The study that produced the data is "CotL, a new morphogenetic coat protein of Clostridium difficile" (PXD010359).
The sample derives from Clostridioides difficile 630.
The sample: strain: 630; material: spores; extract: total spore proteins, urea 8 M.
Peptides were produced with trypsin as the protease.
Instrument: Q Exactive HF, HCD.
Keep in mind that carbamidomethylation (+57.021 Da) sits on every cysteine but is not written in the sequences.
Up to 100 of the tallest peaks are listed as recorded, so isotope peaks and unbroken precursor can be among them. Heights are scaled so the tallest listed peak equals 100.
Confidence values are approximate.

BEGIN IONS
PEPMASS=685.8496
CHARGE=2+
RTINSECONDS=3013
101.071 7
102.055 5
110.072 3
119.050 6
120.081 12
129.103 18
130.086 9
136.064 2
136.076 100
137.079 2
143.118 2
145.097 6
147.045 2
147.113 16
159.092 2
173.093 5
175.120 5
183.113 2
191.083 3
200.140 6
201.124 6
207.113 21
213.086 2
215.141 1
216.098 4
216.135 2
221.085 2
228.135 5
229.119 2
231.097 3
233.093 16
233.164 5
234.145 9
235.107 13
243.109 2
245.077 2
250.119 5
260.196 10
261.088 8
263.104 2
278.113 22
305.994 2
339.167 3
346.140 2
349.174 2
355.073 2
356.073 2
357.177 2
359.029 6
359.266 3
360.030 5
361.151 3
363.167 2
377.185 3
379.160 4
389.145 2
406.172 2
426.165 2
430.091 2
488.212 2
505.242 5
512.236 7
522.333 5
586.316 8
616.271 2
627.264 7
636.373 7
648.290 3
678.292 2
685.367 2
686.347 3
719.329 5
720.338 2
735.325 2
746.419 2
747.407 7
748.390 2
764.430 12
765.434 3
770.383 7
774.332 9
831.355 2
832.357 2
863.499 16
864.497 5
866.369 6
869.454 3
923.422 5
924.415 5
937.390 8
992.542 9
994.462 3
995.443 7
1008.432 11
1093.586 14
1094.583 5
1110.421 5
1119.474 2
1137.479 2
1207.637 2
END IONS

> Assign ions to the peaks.
147.11 is y(1) +K; 260.20 is y(2) +I; 359.27 is y(3) +V; 522.33 is y(4) +Y; 636.37 is y(5) +N; 764.43 is y(6) +Q; 863.50 is y(7) +V; 992.54 is y(8) +E; 1093.59 is y(9) +T; 1207.64 is y(10) +N; 278.11 is b(2) +YN; 379.16 is b(3) +T; 735.33 is b(6) +EVQ; 129.10 is y(1)-H2O; 130.09 is y(1)-NH3; 747.41 is y(6)-NH3; 261.09 is b(2)-NH3; 361.15 is b(3)-H2O; 831.36 is b(7)-H2O; 832.36 is b(7)-NH3; 250.12 is a(2); 200.14 is int(VQ-CO); 201.12 is int(EV-CO); 213.09 is int(TE-H2O); 216.10 is int(NT); 228.14 is int(VQ); 229.12 is int(EV); 231.10 is int(TE); 243.11 is int(QN); 339.17 is int(EVQ-H2O); 357.18 is int(EVQ); 377.19 is int(NYV); 406.17 is int(QNY); 505.24 is int(VQNY); 101.07 is immonium Q; 102.06 is immonium E; 136.08 is immonium Y; 137.08 is immonium Y iso1; 765.43 is y(6) iso1; 864.50 is y(7) iso1; 1094.58 is y(9) iso1

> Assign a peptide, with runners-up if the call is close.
{"YNTEVQNYVIK": "very high, 99%"}

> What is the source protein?
Transcriptional regulator, GntR family (CD630_36460, Q181P8), residues 220 to 230.